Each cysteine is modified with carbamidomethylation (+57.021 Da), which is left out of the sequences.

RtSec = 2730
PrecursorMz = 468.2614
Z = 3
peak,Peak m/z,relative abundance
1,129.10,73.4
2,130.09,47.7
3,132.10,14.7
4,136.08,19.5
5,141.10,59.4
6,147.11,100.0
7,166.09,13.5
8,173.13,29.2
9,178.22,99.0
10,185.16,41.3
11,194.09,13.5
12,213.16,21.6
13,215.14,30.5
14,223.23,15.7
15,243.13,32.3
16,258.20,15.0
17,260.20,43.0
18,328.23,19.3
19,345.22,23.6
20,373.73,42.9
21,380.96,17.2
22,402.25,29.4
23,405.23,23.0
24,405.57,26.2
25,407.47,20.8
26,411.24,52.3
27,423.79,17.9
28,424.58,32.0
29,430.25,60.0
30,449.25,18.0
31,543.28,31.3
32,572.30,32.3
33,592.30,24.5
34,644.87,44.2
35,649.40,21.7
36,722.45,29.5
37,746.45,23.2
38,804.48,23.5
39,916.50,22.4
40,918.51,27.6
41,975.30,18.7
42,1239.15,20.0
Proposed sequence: K[GG]LEDGPK[GG]FLK
ID confidence: 0.85
PTMs: a diglycine remnant of ubiquitin on K1 and a diglycine remnant of ubiquitin on K7; Formula: C63H103N17O19; Calculated monoisotopic mass: 1401.7616 Da; Error: +0.5 ppm; Bonds covered: 6 of 9; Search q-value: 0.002; Neutral mass: 1401.762 Da; Order taken from the database: K1-E3, K7-F8
Annotation: [(147.11, "y1"), (260.20, "y2"), (649.40, "y4"), (746.45, "y5"), (373.73, "y5(2+)"), (402.25, "y6(2+)"), (918.51, "y7"), (572.30, "b8(2+)"), (129.10, "y1-H2O"), (130.09, "y1-NH3"), (328.23, "a2")]

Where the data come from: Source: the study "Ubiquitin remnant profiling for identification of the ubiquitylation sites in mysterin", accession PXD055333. Organism(s): Homo sapiens. The sample: strain: HEK293T; material: cells; genotype: mysterin wild type overexpression; extract: K-ε-GG ubiquitin remnant peptide enrichment. Protein cleavage by trypsin. Spectra were recorded on Orbitrap Fusion Lumos using HCD fragmentation.